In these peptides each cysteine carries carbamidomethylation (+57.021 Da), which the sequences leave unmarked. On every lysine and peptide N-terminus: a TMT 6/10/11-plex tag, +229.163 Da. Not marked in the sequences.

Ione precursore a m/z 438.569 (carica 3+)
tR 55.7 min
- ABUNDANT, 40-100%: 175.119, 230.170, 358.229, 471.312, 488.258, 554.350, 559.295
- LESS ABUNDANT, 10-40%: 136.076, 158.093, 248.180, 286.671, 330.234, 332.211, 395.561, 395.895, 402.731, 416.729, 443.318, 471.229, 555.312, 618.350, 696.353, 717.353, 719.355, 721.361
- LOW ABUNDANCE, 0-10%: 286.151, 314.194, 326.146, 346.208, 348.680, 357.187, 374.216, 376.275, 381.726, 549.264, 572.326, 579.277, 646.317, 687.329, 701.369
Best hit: QLM(+15.99)HANAQR - secure
Explained intensity: 68%; Cleavages seen: 7 of 8; Source protein: Gamma-interferon-inducible lysosomal thiol reductase (IFI30, P13284); Organism: Homo sapiens; Termini: one end was not made by the enzyme; Order not fixed by the main ion series: A7-Q8
Identified fragments: 175.119: y1, 374.216: y3, 488.258: y4, 559.295: y5, 696.353: y6, 348.680: y6²⁺, 358.229: b1, 471.312: b2, 618.350: b3, 158.093: y1-NH3, 286.151: y2-NH3, 357.187: y3-NH3, 471.229: y4-NH3, 554.350: b3-CH4SO, 330.234: a1, 443.318: a2, 230.170: intact tag

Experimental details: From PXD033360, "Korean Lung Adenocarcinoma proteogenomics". The specimen is from Homo sapiens. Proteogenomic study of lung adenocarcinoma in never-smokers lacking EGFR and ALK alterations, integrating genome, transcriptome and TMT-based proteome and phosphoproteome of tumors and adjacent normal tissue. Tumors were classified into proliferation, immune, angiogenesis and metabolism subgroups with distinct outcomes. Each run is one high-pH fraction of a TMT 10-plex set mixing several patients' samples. Sample conditions: material: lung tissue; clinical group: never-smoker lung adenocarcinoma without EGFR or ALK alteration; extract: tryptic peptides, high-pH reversed-phase fraction, global proteome; fraction: 10. Cleaved with trypsin. Spectra from Q Exactive, fragmentation method HCD.